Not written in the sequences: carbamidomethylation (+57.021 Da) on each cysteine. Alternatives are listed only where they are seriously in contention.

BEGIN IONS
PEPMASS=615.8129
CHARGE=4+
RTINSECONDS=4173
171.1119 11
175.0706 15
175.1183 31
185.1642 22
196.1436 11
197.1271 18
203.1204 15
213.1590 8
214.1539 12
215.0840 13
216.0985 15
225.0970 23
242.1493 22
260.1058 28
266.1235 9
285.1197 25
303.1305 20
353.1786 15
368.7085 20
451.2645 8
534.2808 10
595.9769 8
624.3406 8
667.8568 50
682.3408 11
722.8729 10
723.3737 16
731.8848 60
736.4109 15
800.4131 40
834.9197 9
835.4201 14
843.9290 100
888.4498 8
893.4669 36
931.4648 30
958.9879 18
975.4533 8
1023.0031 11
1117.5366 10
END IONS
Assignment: SSQIGAMVSHQSSVIPDREYLR [99%]
PTMs: none
Molecular formula: C104H170N32O35S
Monoisotopic mass: 2459.2227 Da
Explained intensity: 87%
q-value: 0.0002
Source protein: pyridoxal 5'-phosphate synthase (PNPO, A0ABI8AJ43)
Measured neutral mass: 2459.222 Da
Order not fixed by the main ion series: G5-A6, S13-D17, R18-E19, Y20-L21
Peak labels:
175.1183 y1 +R
451.2645 y3 +YL
736.4109 y5 +RE
368.7085 y5^2
624.3406 y10^2
667.8568 y11^2 +S
731.8848 y12^2 +Q
800.4131 y13^2 +H
843.9290 y14^2 +S
893.4669 y15^2 +V
595.9769 y15^3
958.9879 y16^2 +M
1023.0031 y18^2 +GA
682.3408 y18^3
175.0706 b2 +SS
303.1305 b3 +Q
931.4648 y7-NH3
722.8729 y12-H2O^2
723.3737 y12-NH3^2
834.9197 y14-H2O^2
835.4201 y14-NH3^2
285.1197 b3-H2O
171.1119 internal IG
185.1642 internal VI-CO
213.1590 internal VI
214.1539 internal QI-CO
216.0985 internal SQ
225.0970 internal SH
242.1493 internal QI
260.1058 internal GAM
266.1235 internal HQ

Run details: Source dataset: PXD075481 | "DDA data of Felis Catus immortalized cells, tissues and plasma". This one is from Felis catus. The sample: material: brain tissue; health: healthy. The proteins had been digested by trypsin. For these measurements the instrument was Q Exactive HF and fragmentation was done by HCD.